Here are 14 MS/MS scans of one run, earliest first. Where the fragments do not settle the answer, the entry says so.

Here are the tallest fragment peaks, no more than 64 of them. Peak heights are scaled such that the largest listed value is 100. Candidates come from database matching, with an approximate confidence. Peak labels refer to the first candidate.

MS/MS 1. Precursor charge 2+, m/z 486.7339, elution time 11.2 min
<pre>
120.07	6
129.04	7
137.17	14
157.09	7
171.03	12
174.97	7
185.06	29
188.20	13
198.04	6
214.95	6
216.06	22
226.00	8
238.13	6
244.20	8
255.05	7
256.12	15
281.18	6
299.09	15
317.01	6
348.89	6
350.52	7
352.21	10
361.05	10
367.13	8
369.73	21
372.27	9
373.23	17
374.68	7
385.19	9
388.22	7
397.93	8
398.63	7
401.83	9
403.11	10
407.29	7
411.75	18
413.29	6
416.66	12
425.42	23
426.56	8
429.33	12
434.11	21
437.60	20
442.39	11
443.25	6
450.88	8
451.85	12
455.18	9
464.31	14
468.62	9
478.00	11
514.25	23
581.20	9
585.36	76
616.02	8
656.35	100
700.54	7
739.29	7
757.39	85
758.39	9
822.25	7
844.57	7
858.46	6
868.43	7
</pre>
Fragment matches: 185.06 [y1+ +R(+10.01)], 256.12 [y2+ +A], 385.19 [y3+ +E], 514.25 [y4+ +E], 585.36 [y5+ +A], 656.35 [y6+ +A], 757.39 [y7+ +T], 858.46 [y8+ +T], 216.06 [b2+ +NT], 317.01 [b3+ +T], 388.22 [b4+ +A], 238.13 [y2-H2O+], 367.13 [y3-H2O+], 739.29 [y7-H2O+], 198.04 [b2-H2O+], 299.09 [b3-H2O+], 188.20 [a2+], 478.00 [p-H2O++], 758.39 [y7+ isotope]
Peptide candidates:
- NTTAAEEAR(+10.01)	99%
Precursor mass error: -1.6 ppm | Source protein: Importin-5 (IPO5, O00410) | Position in protein: 51-59

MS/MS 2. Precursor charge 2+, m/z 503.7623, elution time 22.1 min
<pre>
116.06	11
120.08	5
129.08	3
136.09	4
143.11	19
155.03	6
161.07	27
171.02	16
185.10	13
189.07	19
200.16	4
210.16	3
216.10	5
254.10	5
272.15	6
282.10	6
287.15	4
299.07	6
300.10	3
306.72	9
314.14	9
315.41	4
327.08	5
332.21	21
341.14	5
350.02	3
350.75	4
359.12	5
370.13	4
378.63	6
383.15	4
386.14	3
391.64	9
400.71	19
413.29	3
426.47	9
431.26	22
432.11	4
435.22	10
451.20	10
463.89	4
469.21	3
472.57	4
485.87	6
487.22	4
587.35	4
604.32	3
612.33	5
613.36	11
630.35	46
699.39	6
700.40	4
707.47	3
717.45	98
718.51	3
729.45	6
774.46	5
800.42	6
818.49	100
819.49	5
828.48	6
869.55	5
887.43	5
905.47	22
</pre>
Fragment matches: 185.10 [y1+ +R(+10.01)], 332.21 [y2+ +F], 431.26 [y3+ +V], 630.35 [y5+ +QA], 717.45 [y6+ +S], 818.49 [y7+ +T], 905.47 [y8+ +S], 189.07 [b2+ +TS], 314.14 [y2-H2O+], 413.29 [y3-H2O+], 612.33 [y5-H2O+], 613.36 [y5-NH3+], 699.39 [y6-H2O+], 800.42 [y7-H2O+], 400.71 [y7-H2O++], 887.43 [y8-H2O+], 171.02 [b2-H2O+], 272.15 [b3-H2O+], 359.12 [b4-H2O+], 487.22 [b5-H2O+], 161.07 [a2+], 120.08 [imm(F)], 432.11 [y3+ isotope], 718.51 [y6+ isotope], 819.49 [y7+ isotope]
Peptide candidates:
- TSTSQAVFR(+10.01)	99%
Precursor mass error: -1.8 ppm | Source protein: Aspartate--tRNA ligase, cytoplasmic (DARS1, P14868) | Position in protein: 189-197

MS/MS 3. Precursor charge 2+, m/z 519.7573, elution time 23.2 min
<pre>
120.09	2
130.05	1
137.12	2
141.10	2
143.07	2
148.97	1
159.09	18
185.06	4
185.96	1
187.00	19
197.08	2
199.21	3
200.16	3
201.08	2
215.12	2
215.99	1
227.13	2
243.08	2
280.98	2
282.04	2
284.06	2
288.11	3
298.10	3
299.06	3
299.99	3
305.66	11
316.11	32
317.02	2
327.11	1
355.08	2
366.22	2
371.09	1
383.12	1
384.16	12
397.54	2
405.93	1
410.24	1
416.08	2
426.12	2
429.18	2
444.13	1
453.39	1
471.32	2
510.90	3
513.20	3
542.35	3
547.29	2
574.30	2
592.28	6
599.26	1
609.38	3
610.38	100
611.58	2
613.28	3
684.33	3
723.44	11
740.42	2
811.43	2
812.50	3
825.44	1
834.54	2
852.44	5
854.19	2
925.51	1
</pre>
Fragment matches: 185.06 [y1+ +R(+10.01)], 384.16 [y4+ +GAA], 513.20 [y5+ +E], 610.38 [y6+ +P], 305.66 [y6++], 723.44 [y7+ +I], 852.44 [y8+ +E], 187.00 [b2+ +DA], 316.11 [b3+ +E], 592.28 [y6-H2O+], 298.10 [b3-H2O+], 159.09 [a2+], 288.11 [a3+], 684.33 [a7+], 510.90 [p-H2O++]
Peptide candidates:
- DAEIPEGAAR(+10.01)	99%
Precursor mass error: -1.6 ppm | Source protein: Insulin receptor substrate 4 (IRS4, O14654) | Position in protein: 675-684

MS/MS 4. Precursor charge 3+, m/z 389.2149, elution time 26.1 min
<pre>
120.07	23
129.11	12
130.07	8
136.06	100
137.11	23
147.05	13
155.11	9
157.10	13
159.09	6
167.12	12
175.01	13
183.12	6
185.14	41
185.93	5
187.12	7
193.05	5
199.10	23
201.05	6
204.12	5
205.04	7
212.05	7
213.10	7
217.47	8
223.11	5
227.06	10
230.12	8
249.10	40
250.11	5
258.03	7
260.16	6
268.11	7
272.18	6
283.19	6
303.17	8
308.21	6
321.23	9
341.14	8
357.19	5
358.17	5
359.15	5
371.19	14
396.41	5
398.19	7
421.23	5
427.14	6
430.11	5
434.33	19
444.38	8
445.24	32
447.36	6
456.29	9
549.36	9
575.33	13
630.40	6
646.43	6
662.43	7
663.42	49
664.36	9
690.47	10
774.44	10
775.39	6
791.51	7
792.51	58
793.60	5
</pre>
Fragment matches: 185.14 [y1+ +R(+10.01)], 321.23 [y2+ +K(+8.01)], 434.33 [y3+ +L], 549.36 [y4+ +D], 663.42 [y5+ +N], 792.51 [y6+ +E], 445.24 [y7++ +P], 167.12 [y1-H2O+], 646.43 [y5-NH3+], 774.44 [y6-H2O+], 249.10 [a2+], 136.06 [imm(Y)], 664.36 [y5+ isotope], 793.60 [y6+ isotope]
Peptide candidates:
- YLPENDLK(+8.01)R(+10.01)	99%
Precursor mass error: -2.5 ppm | Source protein: Serine/threonine-protein phosphatase 6 catalytic subunit (PPP6C, O00743) | Position in protein: 18-26

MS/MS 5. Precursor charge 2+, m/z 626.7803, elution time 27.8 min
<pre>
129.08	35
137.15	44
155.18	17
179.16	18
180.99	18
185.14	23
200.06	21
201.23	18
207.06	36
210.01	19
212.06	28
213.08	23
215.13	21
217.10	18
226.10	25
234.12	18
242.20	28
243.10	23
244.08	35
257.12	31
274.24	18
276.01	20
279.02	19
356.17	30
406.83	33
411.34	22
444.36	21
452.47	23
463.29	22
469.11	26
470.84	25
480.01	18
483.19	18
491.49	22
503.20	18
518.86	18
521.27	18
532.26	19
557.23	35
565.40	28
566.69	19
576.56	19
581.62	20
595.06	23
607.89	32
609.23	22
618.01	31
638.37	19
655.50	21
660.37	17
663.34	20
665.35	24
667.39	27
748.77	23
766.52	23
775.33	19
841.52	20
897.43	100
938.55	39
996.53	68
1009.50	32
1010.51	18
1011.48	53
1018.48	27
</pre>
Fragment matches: 663.34 [y5+], 897.43 [y7+ +FS], 996.53 [y8+ +V], 129.08 [b1+ +(+57.02)-A], 257.12 [b2+ +Q], 356.17 [b3+ +V], 503.20 [y4+ or b4+], 618.01 [p-H2O++]
Peptide candidates:
- (+57.02)-AQVFSC(+57.02)PAC(+57.02)R	40%

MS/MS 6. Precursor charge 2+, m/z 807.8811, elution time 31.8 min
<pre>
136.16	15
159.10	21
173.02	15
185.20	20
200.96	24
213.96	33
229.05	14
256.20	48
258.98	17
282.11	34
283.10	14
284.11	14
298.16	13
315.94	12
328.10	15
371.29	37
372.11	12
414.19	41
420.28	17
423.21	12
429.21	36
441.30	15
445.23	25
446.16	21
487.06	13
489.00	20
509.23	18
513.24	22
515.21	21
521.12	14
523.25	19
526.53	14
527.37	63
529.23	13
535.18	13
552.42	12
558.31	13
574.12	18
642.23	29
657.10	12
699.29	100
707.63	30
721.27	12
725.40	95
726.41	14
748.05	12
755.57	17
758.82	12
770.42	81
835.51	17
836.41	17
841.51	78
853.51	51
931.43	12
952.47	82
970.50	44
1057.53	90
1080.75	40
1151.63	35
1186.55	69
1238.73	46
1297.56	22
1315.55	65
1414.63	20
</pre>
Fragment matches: 256.20 [y2+ +TK(+8.01)], 371.29 [y3+ +D], 527.37 [y5+ +GV], 642.23 [y6+ +D], 699.29 [y7+ +G], 770.42 [y8+ +A], 841.51 [y9+ +A], 970.50 [y10+ +E], 1057.53 [y11+ +S], 529.23 [y11++], 1186.55 [y12+ +E], 1315.55 [y13+ +E], 1414.63 [y14+ +V], 200.96 [b2+ +LS], 429.21 [b4+ +VE], 558.31 [b5+ +E], 509.23 [y5-H2O+], 1297.56 [y13-H2O+], 282.11 [b3-H2O+], 173.02 [a2+], 372.11 [y3+ isotope]
Peptide candidates:
- LSVEESEAAGDGVDTK(+8.01)	99%
Precursor mass error: -2.2 ppm | Source protein: Nuclear autoantigenic sperm protein (NASP, P49321) | Position in protein: 427-442

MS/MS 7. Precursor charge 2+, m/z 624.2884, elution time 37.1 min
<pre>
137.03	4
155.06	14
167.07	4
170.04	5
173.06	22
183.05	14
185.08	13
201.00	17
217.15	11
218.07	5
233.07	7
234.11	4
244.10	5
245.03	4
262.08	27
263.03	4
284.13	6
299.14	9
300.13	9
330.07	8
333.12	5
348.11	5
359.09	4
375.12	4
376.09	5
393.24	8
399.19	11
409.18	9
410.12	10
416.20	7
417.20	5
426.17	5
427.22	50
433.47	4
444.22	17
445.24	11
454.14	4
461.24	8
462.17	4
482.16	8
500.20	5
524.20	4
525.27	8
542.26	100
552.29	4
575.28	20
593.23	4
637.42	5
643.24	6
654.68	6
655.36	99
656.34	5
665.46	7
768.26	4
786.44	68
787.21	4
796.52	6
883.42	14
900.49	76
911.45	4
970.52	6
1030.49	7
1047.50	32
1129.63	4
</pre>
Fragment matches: 185.08 [y1+ +R(+10.01)], 299.14 [y2+ +N], 427.22 [y3+ +Q], 542.26 [y4+ +D], 655.36 [y5+ +I], 786.44 [y6+ +M], 900.49 [y7+ +N], 1047.50 [y8+ +F], 201.00 [b2+ +EA], 348.11 [b3+ +F], 462.17 [b4+ +N], 593.23 [b5+ +M], 167.07 [y1-H2O+], 409.18 [y3-H2O+], 410.12 [y3-NH3+], 525.27 [y4-NH3+], 637.42 [y5-H2O+], 883.42 [y7-NH3+], 1030.49 [y8-NH3+], 183.05 [b2-H2O+], 330.07 [b3-H2O+], 444.22 [b4-H2O+], 575.28 [b5-H2O+], 173.06 [a2+], 656.34 [y5+ isotope]
Peptide candidates:
- EAFNMIDQNR(+10.01)	99%
Precursor mass error: -1.4 ppm

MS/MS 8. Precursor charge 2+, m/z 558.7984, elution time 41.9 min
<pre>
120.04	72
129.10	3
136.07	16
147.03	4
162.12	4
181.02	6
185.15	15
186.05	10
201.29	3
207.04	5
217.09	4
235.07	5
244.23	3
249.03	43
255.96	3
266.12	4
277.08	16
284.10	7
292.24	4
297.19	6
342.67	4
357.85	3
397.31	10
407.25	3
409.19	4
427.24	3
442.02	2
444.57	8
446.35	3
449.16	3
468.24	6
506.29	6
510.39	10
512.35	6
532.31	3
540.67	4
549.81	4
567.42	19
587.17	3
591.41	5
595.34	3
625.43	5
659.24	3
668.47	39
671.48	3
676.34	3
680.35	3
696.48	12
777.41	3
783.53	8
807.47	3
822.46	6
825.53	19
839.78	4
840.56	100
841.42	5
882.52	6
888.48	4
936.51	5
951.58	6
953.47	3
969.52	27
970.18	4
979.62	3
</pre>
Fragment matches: 185.15 [y1+ +R(+10.01)], 397.31 [y3+ +IV], 510.39 [y4+ +L], 567.42 [y5+ +G], 668.47 [y6+ +T], 783.53 [y7+ +D], 840.56 [y8+ +G], 969.52 [y9+ +E], 277.08 [b2+ +FE], 449.16 [b4+ +GD], 822.46 [y8-H2O+], 951.58 [y9-H2O+], 532.31 [b5-H2O+], 249.03 [a2+], 841.42 [y8+ isotope]
Peptide candidates:
- FEGDTGLIVR(+10.01)	99%
Precursor mass error: -2.5 ppm | Source protein: Transcription elongation factor SPT5 (SUPT5H, O00267) | Position in protein: 485-494

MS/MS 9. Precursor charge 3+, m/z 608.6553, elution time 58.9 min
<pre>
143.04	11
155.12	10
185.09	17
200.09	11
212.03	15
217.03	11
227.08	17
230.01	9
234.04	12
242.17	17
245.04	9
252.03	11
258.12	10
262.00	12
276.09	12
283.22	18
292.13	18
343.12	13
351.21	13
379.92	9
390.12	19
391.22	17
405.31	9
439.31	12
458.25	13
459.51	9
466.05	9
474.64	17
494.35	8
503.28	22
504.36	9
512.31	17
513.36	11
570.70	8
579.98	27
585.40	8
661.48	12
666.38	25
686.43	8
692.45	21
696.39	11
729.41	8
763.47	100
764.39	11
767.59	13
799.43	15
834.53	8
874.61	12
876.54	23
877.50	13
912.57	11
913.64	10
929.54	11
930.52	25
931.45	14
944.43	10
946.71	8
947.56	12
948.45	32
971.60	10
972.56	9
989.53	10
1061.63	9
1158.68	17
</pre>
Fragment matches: 155.12 [y1+ +K(+8.01)], 292.13 [y2+ +H], 504.36 [y4+ +LV], 692.45 [y6+ +ST], 763.47 [y7+ +A], 876.54 [y8+ +I], 947.56 [y9+ +A], 1061.63 [y10+ +N], 1158.68 [y11+ +P], 579.98 [y11++], 661.48 [y12++ +Y], 262.00 [b2+ +TC(+57.02)], 390.12 [b3+ +Q], 503.28 [b4+ +L], 666.38 [b5+ +Y], 948.45 [b8+ +PNA], 234.04 [a2+], 474.64 [b8++ or y9++], 930.52 [y9-NH3+ or b8-H2O+], 764.39 [y7+ isotope]
Peptide candidates:
- TC(+57.02)QLYPNAIASTLVHK(+8.01)	99%
Precursor mass error: -2.8 ppm | Source protein: Poly(A) polymerase alpha (PAPOLA, P51003) | Position in protein: 256-271

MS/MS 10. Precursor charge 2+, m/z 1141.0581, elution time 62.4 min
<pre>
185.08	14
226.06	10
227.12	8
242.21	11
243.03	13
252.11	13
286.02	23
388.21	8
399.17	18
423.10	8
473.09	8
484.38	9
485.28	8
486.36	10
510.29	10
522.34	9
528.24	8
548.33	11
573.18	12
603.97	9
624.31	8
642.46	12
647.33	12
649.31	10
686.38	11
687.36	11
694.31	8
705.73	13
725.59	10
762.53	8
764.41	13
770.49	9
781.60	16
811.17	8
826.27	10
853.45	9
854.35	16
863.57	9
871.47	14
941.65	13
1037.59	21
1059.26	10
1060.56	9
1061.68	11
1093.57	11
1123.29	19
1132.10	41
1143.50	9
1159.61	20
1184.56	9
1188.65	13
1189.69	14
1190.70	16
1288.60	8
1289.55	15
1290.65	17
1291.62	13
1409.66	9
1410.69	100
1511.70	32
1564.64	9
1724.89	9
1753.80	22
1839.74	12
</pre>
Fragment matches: 252.11 [y2+ +PK(+8.01)], 388.21 [y3+ +K(+8.01)], 548.33 [y4+ +C(+57.02)], 647.33 [y5+ +V], 762.53 [y6+ +D], 1037.59 [y8+ +FQ], 1184.56 [y9+ +F], 1410.69 [y11+ +PE], 705.73 [y11++], 1511.70 [y12+ +T], 1753.80 [y14+ +NQ], 286.02 [b3+ +DGL], 399.17 [b4+ +L], 528.24 [b5+ +E], 871.47 [b8+ +NQT], 811.17 [y13-H2O++], 510.29 [b5-H2O+], 624.31 [b6-H2O+], 853.45 [b8-H2O+], 854.35 [b8-NH3+], 1132.10 [p-H2O++]
Peptide candidates:
- DGLLENQTPEFFQDVC(+57.02)K(+8.01)PK(+8.01)	99%
Precursor mass error: -2.2 ppm | Source protein: Fatty acid synthase (FASN, P49327) | Position in protein: 1977-1995

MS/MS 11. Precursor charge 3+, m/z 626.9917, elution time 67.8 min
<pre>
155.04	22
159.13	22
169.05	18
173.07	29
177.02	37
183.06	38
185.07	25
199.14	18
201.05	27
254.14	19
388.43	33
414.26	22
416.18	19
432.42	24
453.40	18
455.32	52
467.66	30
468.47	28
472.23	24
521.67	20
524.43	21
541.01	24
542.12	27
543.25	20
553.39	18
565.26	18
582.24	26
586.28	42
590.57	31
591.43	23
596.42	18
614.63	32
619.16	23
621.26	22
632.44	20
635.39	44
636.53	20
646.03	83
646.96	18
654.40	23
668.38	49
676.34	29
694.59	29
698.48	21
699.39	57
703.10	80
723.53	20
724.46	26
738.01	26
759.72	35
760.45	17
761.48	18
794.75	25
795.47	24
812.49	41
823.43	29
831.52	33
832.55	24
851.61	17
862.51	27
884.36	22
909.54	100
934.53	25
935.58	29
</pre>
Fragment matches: 155.04 [y1+ +K(+8.01)], 472.23 [y3+ +WM], 586.28 [y4+ +N], 699.39 [y5+ +L], 812.49 [y6+ +L], 909.54 [y7+ +P], 455.32 [y7++], 201.05 [b2+ +EA], 565.26 [b5+ +VEK(+8.01)], 795.47 [y6-NH3+], 183.06 [b2-H2O+], 676.34 [b6-H2O+], 823.43 [b7-H2O+], 173.07 [a2+], 621.26 [p-H2O+++], 159.13 [imm(W)]
Peptide candidates:
- EAVEK(+8.01)EFEPLLNWMK(+8.01)	99%
Precursor mass error: -1.9 ppm | Source protein: Endoplasmin (HSP90B1, P14625) | Position in protein: 609-623

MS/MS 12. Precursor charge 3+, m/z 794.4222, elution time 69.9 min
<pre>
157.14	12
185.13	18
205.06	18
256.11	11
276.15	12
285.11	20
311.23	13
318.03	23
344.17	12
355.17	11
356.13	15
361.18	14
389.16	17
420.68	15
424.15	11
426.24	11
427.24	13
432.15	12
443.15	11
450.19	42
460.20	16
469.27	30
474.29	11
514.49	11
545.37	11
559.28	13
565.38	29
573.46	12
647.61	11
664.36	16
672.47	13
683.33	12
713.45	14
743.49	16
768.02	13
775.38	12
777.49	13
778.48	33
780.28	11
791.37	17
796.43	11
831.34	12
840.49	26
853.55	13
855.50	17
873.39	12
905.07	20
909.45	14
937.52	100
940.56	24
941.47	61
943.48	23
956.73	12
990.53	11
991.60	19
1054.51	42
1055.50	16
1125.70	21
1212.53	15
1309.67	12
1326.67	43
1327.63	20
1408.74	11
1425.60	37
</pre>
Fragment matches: 185.13 [y1+ +R(+10.01)], 450.19 [y4+ +AGH], 565.38 [y5+ +D], 778.48 [y7+ +NV], 941.47 [y8+ +Y], 1054.51 [y9+ +L], 1125.70 [y10+ +A], 1212.53 [y11+ +S], 1326.67 [y12+ +N], 443.15 [y12+++], 1425.60 [y13+ +V], 713.45 [y13++], 791.37 [y15++ +GV], 855.50 [y17++ +AG], 905.07 [y18++ +V], 940.56 [y19++ +A], 205.06 [b2+ +FG], 318.03 [b3+ +L], 389.16 [b4+ +A], 573.46 [b6+ +LA], 672.47 [b7+ +V], 743.49 [b8+ +A], 909.45 [b19++], 432.15 [y4-H2O+], 474.29 [a5+], 545.37 [a6+], 361.18 [y3-H2O+ or a4+], 664.36 [y6+ or b15++], 1309.67 [b15-H2O+ or y12-NH3+]
Peptide candidates:
- FGLALAVAGGVVNSALYNVDAGHR(+10.01)	99%
Precursor mass error: -3.3 ppm | Source protein: Prohibitin 1 (PHB1, P35232) | Position in protein: 12-35

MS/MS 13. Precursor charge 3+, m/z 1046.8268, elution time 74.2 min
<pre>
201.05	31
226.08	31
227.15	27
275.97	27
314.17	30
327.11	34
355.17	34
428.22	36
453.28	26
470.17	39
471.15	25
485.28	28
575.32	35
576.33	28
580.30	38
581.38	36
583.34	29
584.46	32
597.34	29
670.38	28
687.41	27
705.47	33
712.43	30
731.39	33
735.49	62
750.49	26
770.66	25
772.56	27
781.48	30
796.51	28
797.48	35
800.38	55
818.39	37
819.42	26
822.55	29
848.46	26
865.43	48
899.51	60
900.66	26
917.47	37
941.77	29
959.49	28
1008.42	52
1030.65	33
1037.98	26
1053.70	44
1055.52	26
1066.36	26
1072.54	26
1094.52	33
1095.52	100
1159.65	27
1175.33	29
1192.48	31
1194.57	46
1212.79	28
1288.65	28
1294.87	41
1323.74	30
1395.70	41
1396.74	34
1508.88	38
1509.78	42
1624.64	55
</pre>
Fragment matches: 327.11 [y3+ +DGK(+8.01)], 428.22 [y4+ +T], 575.32 [y5+ +F], 735.49 [y6+ +C(+57.02)], 848.46 [y7+ +L], 1008.42 [y8+ +C(+57.02)], 1095.52 [y9+ +S], 1194.57 [y10+ +V], 1509.78 [y13+ +GEE], 1624.64 [y14+ +D], 705.47 [b8+], 818.39 [b9+ +I], 917.47 [b10+ +V], 1030.65 [b11+ +I], 1159.65 [b12+ +E], 1288.65 [b13+ +E], 1066.36 [b21++], 800.38 [b9-H2O+], 899.51 [b18-H2O++ or b10-H2O+], 1323.74 [y23-H2O++ or y11+]
Peptide candidates:
- AFGAAGETIVIEELLDGEEVSC(+57.02)LC(+57.02)FTDGK(+8.01)	99%
Precursor mass error: -2.5 ppm | Source protein: Trifunctional purine biosynthetic protein adenosine-3 (GART, P22102) | Position in protein: 179-207

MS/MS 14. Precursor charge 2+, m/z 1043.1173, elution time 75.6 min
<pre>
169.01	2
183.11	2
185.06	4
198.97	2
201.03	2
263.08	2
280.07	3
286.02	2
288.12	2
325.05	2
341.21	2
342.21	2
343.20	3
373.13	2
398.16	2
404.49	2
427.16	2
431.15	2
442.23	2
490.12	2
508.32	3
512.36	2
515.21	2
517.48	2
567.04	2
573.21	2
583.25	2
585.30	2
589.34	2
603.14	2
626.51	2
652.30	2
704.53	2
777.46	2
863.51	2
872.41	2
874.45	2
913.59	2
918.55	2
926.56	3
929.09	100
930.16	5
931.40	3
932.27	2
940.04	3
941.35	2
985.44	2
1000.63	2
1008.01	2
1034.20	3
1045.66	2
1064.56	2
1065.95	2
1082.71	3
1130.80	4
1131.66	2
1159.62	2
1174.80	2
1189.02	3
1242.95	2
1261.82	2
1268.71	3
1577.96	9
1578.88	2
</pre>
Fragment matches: 185.06 [y1+ +R(+10.01)], 926.56 [y8+], 1082.71 [y10+ +GV], 1268.71 [y12+ +GE], 1577.96 [y15+ +PVL], 929.09 [y17++ +LR(+10.01)], 508.32 [b4+], 1159.62 [b11+], 1064.56 [y10-H2O+], 863.51 [y16-H2O++], 201.03 [a2+], 1034.20 [p-H2O++], 1578.88 [y15+ isotope]
Peptide candidates:
- IDLR(+10.01)PVLGEGVPILASFLR(+10.01)	99%
Precursor mass error: -2.9 ppm | Source protein: Cullin-associated NEDD8-dissociated protein 1 (CAND1, Q86VP6) | Position in protein: 642-660

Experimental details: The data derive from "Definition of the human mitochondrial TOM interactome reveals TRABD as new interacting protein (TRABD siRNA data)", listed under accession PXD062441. Taxonomy: Homo sapiens. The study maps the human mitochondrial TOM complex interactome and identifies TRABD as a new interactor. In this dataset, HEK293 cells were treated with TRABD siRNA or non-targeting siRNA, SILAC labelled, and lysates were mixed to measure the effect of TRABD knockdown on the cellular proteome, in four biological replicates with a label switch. Experimental condition: strain: HEK293 Flp-In T-REx; material: whole cell lysate; medium: SILAC DMEM high glucose with 10% dialyzed FBS; time: 72 h after siRNA transfection; silac mix: TRABD siRNA versus non-targeting siRNA. Enzymatic digestion was performed using trypsin. Fragmentation: HCD; instrument: Orbitrap Ascend. Low-resolution MS/MS; allow 0.5 m/z on fragment masses.